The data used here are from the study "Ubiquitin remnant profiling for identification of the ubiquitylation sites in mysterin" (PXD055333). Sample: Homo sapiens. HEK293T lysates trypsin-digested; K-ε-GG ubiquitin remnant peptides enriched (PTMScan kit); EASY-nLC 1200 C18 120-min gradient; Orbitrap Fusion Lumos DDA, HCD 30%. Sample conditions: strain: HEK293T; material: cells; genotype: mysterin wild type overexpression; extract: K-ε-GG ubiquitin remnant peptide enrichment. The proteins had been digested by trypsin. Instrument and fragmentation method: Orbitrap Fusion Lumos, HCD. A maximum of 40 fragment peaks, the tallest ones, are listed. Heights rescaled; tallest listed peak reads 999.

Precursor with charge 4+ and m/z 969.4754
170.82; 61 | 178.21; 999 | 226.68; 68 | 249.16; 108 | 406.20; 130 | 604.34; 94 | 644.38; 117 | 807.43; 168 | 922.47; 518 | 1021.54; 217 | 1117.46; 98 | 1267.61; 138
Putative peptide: YLEVVLNTLQQASQAQVDK[+114.0429]SDYDMVDYLNELR (prob. 0.60); alternatively something else (prob. 0.40)
Measured neutral mass: 3873.872 Da
Peak annotations:
644.38: y5
807.43: y6
922.47: y7
1021.54: y8
1267.61: y10
406.20: b3
604.34: b5
249.16: a2